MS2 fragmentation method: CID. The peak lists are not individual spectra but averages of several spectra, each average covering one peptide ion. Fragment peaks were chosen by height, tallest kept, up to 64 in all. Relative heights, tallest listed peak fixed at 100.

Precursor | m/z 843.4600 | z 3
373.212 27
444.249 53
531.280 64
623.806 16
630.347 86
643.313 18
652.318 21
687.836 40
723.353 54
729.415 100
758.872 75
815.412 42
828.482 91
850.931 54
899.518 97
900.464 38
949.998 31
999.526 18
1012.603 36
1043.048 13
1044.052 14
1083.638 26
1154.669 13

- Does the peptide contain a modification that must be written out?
  Yes, this peptide carries carbamidomethylation on C8.

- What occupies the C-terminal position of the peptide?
  R (arginine).

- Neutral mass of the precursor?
  2527.358 Da, the result of (m/z minus 1.00728) times 3.

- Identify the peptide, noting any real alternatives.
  {"LRPDLAAC(+57.02)TFTGAAAIAVVVSAPTR": "confident"}

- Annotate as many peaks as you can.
  729.42 -> y7; 899.52 -> y9; 828.48 -> y8; 630.35 -> y6; 758.87 -> b15++; 531.28 -> y5; 723.35 -> b14++; 850.93 -> b17++; 444.25 -> y4; 815.41 -> b16++; 687.84 -> b13++; 900.46 -> b18++; 1012.60 -> y10; 950.00 -> b19++; 373.21 -> y3; 1083.64 -> y11; 652.32 -> b12++; 999.53 -> b20++; 643.31 -> b12-H2O++; 623.81 -> b11++; 1154.67 -> y12; 1043.05 -> b21++

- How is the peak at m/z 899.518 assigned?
  Assignment for m/z 899.518: y9, i.e. the last 9 residues (AVVVSAPTR), charge 1+.

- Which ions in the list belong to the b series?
  b11, b12, b13, b14, b15, b16, b17, b18, b19, b20 and b21.